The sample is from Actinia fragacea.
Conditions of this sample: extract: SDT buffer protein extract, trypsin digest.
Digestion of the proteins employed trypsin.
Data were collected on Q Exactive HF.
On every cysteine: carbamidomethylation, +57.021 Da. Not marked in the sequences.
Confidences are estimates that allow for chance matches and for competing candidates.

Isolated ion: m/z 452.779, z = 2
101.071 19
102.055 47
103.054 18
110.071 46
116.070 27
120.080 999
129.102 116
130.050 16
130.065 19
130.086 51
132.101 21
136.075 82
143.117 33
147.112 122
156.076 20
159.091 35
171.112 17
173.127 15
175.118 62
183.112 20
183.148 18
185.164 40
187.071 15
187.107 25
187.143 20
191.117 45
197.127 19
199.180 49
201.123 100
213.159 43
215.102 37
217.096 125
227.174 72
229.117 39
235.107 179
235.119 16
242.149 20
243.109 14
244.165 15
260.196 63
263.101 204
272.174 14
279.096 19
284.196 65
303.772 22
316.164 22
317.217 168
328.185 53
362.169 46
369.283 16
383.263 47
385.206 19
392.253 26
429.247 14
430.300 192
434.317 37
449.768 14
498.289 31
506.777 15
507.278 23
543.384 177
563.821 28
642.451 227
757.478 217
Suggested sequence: FDVIIGLK
Probability: 99%
Not ruled out: -
Intensity explained: 73%
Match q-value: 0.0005
Protein match: Uncharacterized protein LOC116302578 isoform X1 (LOC116302578, A0A6P8ILS3)
Observed mass: 903.543 Da
Annotation: {"120.080": "immonium F", "129.102": "y1-18", "130.086": "y1-17", "143.117": "int(IG-28)", "147.112": "y1", "171.112": "int(IG)", "185.164": "int(VI-28)", "187.107": "int(DV-28)", "199.180": "int(II-28)", "213.159": "int(VI)", "215.102": "int(DV)", "227.174": "int(II)", "235.107": "a2", "260.196": "y2", "263.101": "b2", "284.196": "int(IIG)", "317.217": "y3", "328.185": "int(DVI)", "362.169": "b3", "383.263": "int(VIIG)", "430.300": "y4", "543.384": "y5", "642.451": "y6", "757.478": "y7"}